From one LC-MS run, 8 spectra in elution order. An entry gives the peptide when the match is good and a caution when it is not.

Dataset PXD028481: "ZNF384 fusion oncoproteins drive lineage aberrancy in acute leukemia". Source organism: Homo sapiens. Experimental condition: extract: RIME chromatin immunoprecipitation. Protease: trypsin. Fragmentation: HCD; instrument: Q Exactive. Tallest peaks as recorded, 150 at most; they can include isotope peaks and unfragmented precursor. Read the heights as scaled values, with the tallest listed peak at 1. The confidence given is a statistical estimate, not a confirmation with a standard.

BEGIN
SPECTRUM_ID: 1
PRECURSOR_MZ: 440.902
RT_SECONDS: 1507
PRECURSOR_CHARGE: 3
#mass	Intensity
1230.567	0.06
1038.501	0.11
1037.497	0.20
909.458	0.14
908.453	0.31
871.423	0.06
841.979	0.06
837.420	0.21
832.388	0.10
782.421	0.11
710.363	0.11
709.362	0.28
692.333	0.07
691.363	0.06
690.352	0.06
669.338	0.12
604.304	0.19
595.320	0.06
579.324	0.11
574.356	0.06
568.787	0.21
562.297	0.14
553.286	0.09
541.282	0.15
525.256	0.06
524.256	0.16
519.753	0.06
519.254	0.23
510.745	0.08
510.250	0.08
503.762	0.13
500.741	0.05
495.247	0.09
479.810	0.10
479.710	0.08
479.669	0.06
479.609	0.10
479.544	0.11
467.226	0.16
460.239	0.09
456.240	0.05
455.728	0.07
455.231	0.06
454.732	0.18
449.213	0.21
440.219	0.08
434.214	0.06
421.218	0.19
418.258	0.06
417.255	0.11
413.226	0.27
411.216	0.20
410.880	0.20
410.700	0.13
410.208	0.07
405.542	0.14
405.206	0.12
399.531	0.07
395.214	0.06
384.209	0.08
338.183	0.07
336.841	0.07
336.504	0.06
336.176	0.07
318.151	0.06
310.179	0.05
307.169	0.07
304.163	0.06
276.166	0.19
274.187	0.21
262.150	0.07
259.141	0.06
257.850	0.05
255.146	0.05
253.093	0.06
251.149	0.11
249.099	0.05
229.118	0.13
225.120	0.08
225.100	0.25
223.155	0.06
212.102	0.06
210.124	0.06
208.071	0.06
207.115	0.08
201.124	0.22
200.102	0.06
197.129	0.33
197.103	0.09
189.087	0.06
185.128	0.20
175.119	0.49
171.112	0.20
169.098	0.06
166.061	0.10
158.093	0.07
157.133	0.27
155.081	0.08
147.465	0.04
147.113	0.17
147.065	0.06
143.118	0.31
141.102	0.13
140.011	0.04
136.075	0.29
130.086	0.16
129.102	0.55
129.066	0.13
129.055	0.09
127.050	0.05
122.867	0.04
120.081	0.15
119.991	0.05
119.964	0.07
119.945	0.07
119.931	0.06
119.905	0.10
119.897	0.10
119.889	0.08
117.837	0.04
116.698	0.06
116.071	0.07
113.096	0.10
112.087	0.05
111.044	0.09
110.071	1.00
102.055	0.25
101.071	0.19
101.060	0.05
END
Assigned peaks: y1+ at 175.12 | y7+ at 908.45 | Imm-Y at 136.08 | y5+ at 709.36 | a2+ at 157.13 | Imm-E at 102.06 | y8++ at 519.25 | y9++ at 568.79 | y3-H2O+ at 449.21 | y6+ at 837.42 | b2+ at 185.13 | y8+ at 1037.50 | y10++ at 604.30 | Imm-Q at 101.07 | y7++ at 454.73 | y3+ at 467.23 | y7+ isotope at 909.46 | y6-NH3++ at 410.70 | y8+ isotope at 1038.50 | y5+ isotope at 710.36 | y8-H2O++ at 510.25 | y8-NH3++ at 510.75 | y6-H2O++ at 410.21 | y5-NH3+ at 692.33 | y1-NH3+ at 158.09 | y4+ at 595.32 | y2+ at 304.16 | y8++ isotope at 519.75 | y7++ isotope at 455.23 | Imm-R-NH3 at 112.09
Peptide: IAVEAQNKYER [0.99]
PTMs: none
Bond coverage: 10 of 10

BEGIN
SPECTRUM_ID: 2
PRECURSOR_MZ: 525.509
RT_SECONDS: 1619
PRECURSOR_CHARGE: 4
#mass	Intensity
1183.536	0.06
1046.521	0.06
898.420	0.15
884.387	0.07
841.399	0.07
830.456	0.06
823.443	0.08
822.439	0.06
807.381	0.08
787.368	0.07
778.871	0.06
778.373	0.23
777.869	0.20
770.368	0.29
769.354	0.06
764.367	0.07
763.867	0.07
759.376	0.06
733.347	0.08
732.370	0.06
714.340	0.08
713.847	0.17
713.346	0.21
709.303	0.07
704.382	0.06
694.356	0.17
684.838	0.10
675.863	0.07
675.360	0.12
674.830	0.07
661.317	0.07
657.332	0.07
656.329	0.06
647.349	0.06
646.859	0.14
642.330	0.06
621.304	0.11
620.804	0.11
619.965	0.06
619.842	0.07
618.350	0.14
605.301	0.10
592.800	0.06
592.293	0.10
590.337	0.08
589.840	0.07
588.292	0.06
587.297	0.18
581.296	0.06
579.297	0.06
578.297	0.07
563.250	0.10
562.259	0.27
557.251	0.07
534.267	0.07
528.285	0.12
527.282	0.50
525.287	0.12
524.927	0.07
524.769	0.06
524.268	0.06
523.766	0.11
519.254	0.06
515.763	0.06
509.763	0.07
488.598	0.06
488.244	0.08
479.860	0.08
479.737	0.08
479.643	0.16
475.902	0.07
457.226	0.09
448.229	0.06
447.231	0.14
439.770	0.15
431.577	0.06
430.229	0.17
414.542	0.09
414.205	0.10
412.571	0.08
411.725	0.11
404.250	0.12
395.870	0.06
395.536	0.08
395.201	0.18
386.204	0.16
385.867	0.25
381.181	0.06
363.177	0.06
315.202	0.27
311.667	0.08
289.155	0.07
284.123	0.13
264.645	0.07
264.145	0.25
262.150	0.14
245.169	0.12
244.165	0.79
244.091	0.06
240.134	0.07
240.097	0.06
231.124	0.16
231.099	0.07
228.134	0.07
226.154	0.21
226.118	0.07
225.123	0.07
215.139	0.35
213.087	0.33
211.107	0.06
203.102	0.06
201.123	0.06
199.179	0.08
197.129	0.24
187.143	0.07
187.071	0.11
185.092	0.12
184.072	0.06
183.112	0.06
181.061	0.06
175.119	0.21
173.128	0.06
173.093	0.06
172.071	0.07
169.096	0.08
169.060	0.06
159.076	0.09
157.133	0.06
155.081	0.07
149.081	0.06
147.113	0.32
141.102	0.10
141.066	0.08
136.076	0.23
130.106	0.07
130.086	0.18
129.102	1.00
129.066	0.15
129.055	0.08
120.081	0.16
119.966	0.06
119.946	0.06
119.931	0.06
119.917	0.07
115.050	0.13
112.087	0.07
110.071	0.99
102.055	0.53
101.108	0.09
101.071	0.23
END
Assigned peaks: y1-H2O+ at 129.10 | Imm-H at 110.07 | y2+ at 244.17 | a1+ at 102.06 | y5+ at 527.28 | a2+ at 215.14 | int PD at 213.09 | y1+ at 147.11 | y8+ at 770.37 | y3+ at 315.20 | y5++ at 264.15 | b15-H2O++ isotope at 778.37 | Imm-Q at 101.07 | y7+ at 713.35 | y2-H2O+ at 226.15 | b15-H2O++ at 777.87 | y1-NH3+ at 130.09 | y4+ at 430.23 | int GA at 129.07 | y10+ at 898.42 | int GEP at 284.12 | int GG at 115.05 | int PD-CO at 185.09 | y5+ isotope at 528.29 | y2+ isotope at 245.17 | b11-NH3++ at 621.30 | int GE at 187.07 | b9-H2O++ at 523.77 | b11-H2O++ at 620.80 | b10-H2O++ at 592.29 | b5-H2O+ at 605.30 | b13-H2O++ at 684.84 | int AP-CO at 141.10 | int GE-CO at 159.08 | Imm-K at 101.11 | int AP at 169.10 | y16++ at 807.38 | b8-H2O++ at 488.24 | y19+++ at 657.33 | b2-H2O+ at 225.12 | y1-H2O+ isotope at 130.11 | y9+ at 841.40 | y5++ isotope at 264.65 | y14++ at 674.83 | b9-H2O++ 2nd isotope at 524.77 | b9-H2O+ at 1046.52 | b15-H2O++ 2nd isotope at 778.87 | b9-H2O++ isotope at 524.27 | y17+++ at 581.30 | b10-H2O++ isotope at 592.80 | int GE-H2O at 169.06 | int GGE at 244.09 | y6+ at 656.33
Peptide: ELDKHQLEAHGAGGEPDAPK [0.99]
PTMs: none
Bond coverage: 14 of 19

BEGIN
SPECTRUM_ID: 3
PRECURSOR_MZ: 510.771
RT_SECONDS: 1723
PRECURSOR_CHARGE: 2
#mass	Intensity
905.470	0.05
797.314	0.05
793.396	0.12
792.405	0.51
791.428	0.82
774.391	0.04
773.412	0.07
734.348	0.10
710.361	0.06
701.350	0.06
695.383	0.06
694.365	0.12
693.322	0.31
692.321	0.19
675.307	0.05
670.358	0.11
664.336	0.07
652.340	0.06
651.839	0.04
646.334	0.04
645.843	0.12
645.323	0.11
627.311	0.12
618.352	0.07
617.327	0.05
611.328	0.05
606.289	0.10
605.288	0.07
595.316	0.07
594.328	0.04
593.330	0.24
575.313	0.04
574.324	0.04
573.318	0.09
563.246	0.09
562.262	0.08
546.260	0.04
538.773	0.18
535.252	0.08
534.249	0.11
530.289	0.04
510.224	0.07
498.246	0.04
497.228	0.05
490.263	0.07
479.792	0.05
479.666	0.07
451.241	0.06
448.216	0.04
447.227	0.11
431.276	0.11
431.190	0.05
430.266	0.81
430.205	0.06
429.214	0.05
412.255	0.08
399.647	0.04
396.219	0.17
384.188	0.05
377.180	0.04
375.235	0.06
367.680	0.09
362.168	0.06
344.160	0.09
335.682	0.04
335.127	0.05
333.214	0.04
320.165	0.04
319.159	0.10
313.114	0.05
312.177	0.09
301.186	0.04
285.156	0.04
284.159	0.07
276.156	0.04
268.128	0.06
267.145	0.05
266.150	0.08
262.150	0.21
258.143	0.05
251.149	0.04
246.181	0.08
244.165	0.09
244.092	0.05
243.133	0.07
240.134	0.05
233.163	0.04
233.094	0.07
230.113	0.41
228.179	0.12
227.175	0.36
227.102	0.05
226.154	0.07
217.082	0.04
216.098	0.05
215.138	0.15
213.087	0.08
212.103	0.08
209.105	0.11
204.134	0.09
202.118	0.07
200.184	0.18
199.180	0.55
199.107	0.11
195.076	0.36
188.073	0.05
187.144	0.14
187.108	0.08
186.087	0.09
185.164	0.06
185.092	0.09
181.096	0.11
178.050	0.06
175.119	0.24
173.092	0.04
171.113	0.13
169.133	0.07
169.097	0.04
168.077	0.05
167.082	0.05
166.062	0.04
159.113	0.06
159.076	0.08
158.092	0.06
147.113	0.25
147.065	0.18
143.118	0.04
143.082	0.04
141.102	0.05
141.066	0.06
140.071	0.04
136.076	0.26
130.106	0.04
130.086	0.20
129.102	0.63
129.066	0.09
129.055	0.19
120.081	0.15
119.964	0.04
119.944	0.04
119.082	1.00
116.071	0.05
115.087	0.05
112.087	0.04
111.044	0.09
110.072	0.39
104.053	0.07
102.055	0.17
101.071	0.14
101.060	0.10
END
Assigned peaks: y7+ at 791.43 | y4+ at 430.27 | y1-H2O+ at 129.10 | b2+ at 230.11 | Imm-Y at 136.08 | y1+ at 147.11 | y5+ at 593.33 | y1-NH3+ at 130.09 | y7++ at 396.22 | Imm-Q at 101.07 | int YPSV at 447.23 | int PTYPSV at 645.32 | int PTY-H2O at 344.16 | int PSV-H2O at 266.15 | b2-NH3+ at 213.09 | y2+ at 246.18 | b2-H2O+ at 212.10 | y4-H2O+ at 412.26 | int PSV at 284.16 | a2+ at 202.12 | y7-H2O+ at 773.41 | y8-H2O++ at 451.24 | int PTY at 362.17 | y3+ at 333.21 | y5-H2O+ at 575.31 | y1-H2O+ isotope at 130.11
Peptide: TQPTYPSVK [0.99]
PTMs: none
Bond coverage: 6 of 8

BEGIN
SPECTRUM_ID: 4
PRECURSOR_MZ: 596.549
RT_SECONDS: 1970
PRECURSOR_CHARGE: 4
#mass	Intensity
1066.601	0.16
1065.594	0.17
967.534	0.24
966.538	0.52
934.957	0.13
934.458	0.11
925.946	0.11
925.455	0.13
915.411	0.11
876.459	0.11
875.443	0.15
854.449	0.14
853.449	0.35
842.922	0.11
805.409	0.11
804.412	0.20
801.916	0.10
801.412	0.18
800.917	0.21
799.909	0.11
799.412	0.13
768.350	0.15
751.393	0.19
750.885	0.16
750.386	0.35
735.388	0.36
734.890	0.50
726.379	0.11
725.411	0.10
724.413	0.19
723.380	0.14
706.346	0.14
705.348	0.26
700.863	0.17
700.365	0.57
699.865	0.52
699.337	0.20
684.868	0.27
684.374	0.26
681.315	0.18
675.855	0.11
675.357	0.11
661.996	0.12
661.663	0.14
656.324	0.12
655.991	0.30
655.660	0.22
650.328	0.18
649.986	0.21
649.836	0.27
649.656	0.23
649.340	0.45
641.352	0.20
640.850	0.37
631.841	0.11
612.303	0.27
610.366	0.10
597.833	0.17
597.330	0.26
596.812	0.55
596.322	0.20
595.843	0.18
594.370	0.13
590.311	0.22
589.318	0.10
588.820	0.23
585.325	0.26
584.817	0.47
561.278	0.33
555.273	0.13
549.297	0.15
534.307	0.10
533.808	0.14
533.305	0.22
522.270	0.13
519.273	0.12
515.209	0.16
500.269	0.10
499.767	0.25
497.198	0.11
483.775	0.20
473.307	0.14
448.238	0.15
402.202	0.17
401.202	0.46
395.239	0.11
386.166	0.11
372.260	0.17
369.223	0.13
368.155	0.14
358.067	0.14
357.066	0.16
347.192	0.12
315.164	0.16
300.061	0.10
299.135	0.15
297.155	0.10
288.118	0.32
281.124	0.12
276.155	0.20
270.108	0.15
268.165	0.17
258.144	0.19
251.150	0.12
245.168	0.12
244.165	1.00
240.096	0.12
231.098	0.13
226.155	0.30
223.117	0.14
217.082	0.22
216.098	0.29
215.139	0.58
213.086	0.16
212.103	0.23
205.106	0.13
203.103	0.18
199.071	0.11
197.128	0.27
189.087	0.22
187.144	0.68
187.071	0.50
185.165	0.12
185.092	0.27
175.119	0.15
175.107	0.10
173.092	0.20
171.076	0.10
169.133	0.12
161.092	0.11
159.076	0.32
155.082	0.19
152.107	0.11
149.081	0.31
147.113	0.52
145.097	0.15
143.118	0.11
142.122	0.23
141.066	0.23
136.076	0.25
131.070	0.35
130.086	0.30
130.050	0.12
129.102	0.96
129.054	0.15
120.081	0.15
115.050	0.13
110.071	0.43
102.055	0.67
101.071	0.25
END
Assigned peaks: y2+ at 244.17 | y1-H2O+ at 129.10 | a2+ at 187.14 | Imm-E at 102.06 | b2+ at 215.14 | y8+ at 966.54 | y1+ at 147.11 | y13++ at 734.89 | b4+ at 401.20 | Imm-H at 110.07 | y11++ at 640.85 | y13++ isotope at 735.39 | y7+ at 853.45 | int TAD at 288.12 | y2-H2O+ at 226.16 | y1-NH3+ at 130.09 | b2-H2O+ at 197.13 | b7+ at 612.30 | Imm-Q at 101.07 | y8+ isotope at 967.53 | int PGG at 212.10 | y10-NH3++ at 588.82 | y9++ at 533.31 | y11++ isotope at 641.35 | y8++ at 483.78 | y6+ at 724.41 | b8-H2O+ at 681.32 | b4+ isotope at 402.20 | y9+ at 1065.59 | y3+ at 372.26 | b3-H2O+ at 268.17 | int PGGSSE at 515.21 | int SQV at 315.16 | y9+ isotope at 1066.60 | int DPG at 270.11 | b9-H2O+ at 768.35 | int PGGS at 299.14 | y9++ isotope at 533.81 | y7+ isotope at 854.45 | y19+++ at 661.66 | y4+ at 473.31 | y14++ at 799.41 | b6+ at 555.27 | y18-H2O++ isotope at 934.96 | y19+++ isotope at 662.00 | y2+ isotope at 245.17 | y12-NH3++ at 675.86 | y13-NH3++ at 726.38 | b10+ at 915.41 | y14++ isotope at 799.91 | y12-H2O++ at 675.36 | int PGGSS at 386.17 | y18-H2O++ at 934.46 | y15++ at 842.92 | y11-H2O++ at 631.84 | y6+ isotope at 725.41 | int SQV-H2O at 297.16 | y5+ at 610.37 | y10-NH3++ isotope at 589.32 | y9++ 2nd isotope at 534.31
Peptide: LTADPGGSSETSSQVLENHTKPK [0.99]
PTMs: none
Bond coverage: 17 of 22

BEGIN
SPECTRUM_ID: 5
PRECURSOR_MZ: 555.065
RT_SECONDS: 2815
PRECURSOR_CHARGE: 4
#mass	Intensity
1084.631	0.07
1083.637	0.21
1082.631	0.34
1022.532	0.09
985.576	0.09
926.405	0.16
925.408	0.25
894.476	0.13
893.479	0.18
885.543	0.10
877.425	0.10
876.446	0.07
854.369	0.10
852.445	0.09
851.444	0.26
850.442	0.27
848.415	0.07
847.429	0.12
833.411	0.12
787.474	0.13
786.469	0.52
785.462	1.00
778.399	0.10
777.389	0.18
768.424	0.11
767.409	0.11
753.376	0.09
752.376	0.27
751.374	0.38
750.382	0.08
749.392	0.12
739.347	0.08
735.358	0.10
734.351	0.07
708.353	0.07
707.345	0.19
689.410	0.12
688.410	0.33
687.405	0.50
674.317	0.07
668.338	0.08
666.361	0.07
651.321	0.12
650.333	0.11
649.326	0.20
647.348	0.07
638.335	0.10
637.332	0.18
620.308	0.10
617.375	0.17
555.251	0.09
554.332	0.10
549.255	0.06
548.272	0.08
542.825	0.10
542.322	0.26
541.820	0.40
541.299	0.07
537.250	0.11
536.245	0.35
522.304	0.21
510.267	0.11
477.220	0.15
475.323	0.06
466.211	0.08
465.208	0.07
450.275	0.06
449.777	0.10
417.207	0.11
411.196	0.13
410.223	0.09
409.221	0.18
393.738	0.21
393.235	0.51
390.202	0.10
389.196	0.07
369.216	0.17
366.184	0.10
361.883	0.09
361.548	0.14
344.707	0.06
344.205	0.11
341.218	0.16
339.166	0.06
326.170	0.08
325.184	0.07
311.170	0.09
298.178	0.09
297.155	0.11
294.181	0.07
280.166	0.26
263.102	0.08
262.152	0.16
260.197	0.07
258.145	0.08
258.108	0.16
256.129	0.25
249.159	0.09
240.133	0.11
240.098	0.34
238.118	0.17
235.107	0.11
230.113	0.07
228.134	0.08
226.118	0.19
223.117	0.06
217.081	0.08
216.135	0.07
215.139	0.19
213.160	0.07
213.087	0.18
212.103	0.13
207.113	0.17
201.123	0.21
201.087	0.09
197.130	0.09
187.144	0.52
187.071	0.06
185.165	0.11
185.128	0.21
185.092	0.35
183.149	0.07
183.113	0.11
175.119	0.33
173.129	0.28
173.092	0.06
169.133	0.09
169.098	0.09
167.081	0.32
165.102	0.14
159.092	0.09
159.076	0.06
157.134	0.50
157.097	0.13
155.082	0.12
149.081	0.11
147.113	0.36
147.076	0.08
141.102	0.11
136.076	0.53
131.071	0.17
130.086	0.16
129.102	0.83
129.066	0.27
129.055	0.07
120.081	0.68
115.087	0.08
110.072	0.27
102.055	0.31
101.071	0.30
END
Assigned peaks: y8+ at 785.46 | y8+ isotope at 786.47 | y8++ at 393.24 | y11++ at 541.82 | y11+ at 1082.63 | y1+ at 175.12 | a1+ at 102.06 | Imm-Q at 101.07 | y11++ isotope at 542.32 | int LPS-H2O at 280.17 | int PSA at 256.13 | y8++ isotope at 393.74 | y11+ isotope at 1083.64 | int PAG at 226.12 | int PSAL at 369.22 | int PSA-H2O at 238.12 | y6+ at 617.38 | y11+++ at 361.55 | int PQAN at 411.20 | y8+ 2nd isotope at 787.47 | b8-NH3+ at 847.43 | b7-H2O+ at 749.39 | b2-H2O+ at 240.13 | int PQANV at 510.27 | b7+ at 767.41 | int PQA at 297.16 | y9++ at 449.78 | y11++ 2nd isotope at 542.83 | b3-H2O++ at 169.10 | y10+ at 985.58 | b10+ at 1022.53 | int NVP at 311.17 | y11+++ isotope at 361.88 | int LPS at 298.18 | b6+ at 668.34 | b2+ at 258.15 | b7-NH3+ at 750.38 | y11+ 2nd isotope at 1084.63 | y9++ isotope at 450.28
Peptide: EKPQANVPSALPSLPAGSGLKR [0.90]
PTMs: none
Bond coverage: 10 of 21

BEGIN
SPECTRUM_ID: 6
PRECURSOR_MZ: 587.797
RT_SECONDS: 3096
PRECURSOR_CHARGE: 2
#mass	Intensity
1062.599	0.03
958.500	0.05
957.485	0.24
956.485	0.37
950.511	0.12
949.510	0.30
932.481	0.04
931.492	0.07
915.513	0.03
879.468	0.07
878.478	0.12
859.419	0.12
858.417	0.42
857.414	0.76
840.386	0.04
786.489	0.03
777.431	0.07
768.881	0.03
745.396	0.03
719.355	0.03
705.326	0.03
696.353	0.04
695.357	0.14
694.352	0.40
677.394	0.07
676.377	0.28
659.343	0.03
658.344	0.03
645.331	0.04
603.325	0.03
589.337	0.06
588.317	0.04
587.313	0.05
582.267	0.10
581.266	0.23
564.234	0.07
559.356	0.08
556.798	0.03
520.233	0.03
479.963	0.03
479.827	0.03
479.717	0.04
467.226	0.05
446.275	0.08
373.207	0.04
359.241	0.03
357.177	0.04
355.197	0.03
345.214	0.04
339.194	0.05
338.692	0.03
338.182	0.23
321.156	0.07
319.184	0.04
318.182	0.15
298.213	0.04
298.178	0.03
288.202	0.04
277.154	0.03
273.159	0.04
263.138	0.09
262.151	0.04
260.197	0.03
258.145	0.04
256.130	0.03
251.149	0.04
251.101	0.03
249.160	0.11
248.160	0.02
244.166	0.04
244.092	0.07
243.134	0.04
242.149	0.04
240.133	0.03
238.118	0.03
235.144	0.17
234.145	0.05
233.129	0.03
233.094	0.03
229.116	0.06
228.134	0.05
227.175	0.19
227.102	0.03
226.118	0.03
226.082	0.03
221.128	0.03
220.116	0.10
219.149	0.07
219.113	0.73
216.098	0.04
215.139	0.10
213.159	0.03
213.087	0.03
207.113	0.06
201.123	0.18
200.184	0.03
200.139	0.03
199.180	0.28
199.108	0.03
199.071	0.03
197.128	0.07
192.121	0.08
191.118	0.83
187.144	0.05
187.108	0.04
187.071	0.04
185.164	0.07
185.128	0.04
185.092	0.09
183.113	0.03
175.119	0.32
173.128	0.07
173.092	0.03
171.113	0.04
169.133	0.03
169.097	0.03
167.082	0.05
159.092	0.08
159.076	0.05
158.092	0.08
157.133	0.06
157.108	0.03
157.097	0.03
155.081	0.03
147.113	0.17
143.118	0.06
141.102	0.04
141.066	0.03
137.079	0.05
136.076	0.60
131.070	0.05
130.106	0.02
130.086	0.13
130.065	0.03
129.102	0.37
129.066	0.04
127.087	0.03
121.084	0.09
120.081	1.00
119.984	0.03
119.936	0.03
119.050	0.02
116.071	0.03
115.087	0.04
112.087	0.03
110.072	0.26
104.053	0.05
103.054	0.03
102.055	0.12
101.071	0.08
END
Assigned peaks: Imm-F at 120.08 | a2+ at 191.12 | y6+ at 857.41 | b2+ at 219.11 | Imm-Y at 136.08 | y6+ isotope at 858.42 | y5+ at 694.35 | y7+ at 956.49 | y1+ at 175.12 | y7+ isotope at 957.49 | y4+ at 581.27 | y2+ at 338.18 | int VY-CO at 235.14 | b3+ at 318.18 | y5+ isotope at 695.36 | Imm-E at 102.06 | y6+ 2nd isotope at 859.42 | int YI-CO at 249.16 | b2+ isotope at 220.12 | y4+ isotope at 582.27 | Imm-F isotope at 121.08 | int VY at 263.14 | y1-NH3+ at 158.09 | a2+ isotope at 192.12 | int NE at 244.09 | y2-NH3+ at 321.16 | int IN at 228.13 | Imm-Y isotope at 137.08 | y3+ at 467.23 | y6-NH3+ at 840.39 | b3+ isotope at 319.18 | int INE at 357.18 | int NE-CO at 216.10 | int YI at 277.15 | int IN-CO at 200.14 | Imm-R-NH3 at 112.09 | int NE-H2O at 226.08 | y1-H2O+ at 157.11
Peptide: AFVYINEYR [0.99]
PTMs: none
Bond coverage: 7 of 8

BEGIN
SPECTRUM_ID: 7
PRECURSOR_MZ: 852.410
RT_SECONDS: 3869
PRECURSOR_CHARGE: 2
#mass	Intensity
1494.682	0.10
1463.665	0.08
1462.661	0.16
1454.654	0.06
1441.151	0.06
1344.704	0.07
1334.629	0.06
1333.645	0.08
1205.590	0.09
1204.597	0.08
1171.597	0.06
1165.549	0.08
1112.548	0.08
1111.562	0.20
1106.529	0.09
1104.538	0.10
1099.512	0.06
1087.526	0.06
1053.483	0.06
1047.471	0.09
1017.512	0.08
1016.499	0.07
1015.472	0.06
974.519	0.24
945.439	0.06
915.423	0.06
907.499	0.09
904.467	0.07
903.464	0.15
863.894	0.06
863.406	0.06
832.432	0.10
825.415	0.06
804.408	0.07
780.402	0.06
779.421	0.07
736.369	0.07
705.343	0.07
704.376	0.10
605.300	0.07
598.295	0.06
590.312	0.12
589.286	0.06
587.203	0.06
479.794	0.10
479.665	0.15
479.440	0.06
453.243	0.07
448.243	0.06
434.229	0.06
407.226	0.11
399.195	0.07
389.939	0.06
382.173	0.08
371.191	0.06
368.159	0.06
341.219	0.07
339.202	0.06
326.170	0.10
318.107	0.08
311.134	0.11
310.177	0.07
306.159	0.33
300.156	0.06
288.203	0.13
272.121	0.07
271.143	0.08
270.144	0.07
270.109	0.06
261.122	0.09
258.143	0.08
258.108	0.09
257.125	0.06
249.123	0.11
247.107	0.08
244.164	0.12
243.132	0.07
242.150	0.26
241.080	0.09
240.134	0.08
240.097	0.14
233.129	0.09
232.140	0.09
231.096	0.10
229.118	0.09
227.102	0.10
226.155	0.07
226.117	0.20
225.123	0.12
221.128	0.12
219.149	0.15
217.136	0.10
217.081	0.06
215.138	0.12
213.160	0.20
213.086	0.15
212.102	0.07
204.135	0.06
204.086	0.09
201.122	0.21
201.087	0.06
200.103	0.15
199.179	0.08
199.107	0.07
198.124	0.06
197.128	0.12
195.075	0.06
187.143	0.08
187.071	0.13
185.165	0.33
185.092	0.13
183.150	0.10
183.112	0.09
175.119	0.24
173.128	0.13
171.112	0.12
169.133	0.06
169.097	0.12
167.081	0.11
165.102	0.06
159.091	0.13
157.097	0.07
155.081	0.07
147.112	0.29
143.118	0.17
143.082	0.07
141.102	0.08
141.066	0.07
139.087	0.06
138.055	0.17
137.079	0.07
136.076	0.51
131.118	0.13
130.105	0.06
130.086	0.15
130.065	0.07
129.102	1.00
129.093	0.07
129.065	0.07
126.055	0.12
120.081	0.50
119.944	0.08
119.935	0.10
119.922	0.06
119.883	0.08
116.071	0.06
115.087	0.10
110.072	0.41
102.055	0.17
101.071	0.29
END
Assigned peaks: y2+ at 306.16 | Imm-Q at 101.07 | b2+ at 242.15 | y1+ at 175.12 | y9+ at 974.52 | Imm-E at 102.06 | y13+ at 1462.66 | y8+ at 903.46 | b2-NH3+ at 225.12 | y6+ at 704.38 | y7+ at 832.43 | y11+ isotope at 1205.59 | y11+ at 1204.60 | y12+ at 1333.65 | y13+ isotope at 1463.67 | y5+ at 605.30 | y8+ isotope at 904.47 | b3+ at 371.19 | b10+ at 1099.51
Peptide: LQEETEAAQVLADMR [0.90]
PTMs: none
Bond coverage: 10 of 14

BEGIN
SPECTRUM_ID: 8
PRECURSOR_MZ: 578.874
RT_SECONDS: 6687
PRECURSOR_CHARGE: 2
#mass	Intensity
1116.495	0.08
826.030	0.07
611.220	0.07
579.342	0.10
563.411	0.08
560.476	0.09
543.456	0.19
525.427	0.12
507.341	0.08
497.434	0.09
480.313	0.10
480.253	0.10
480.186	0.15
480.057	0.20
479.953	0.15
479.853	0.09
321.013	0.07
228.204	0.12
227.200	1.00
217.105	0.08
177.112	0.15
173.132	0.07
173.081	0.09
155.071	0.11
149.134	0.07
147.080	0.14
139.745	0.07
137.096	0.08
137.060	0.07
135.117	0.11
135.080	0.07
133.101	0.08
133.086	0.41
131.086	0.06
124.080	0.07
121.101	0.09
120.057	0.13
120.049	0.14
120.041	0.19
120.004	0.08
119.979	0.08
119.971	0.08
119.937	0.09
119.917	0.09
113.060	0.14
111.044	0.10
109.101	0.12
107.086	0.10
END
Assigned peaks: -
Peptide: not identified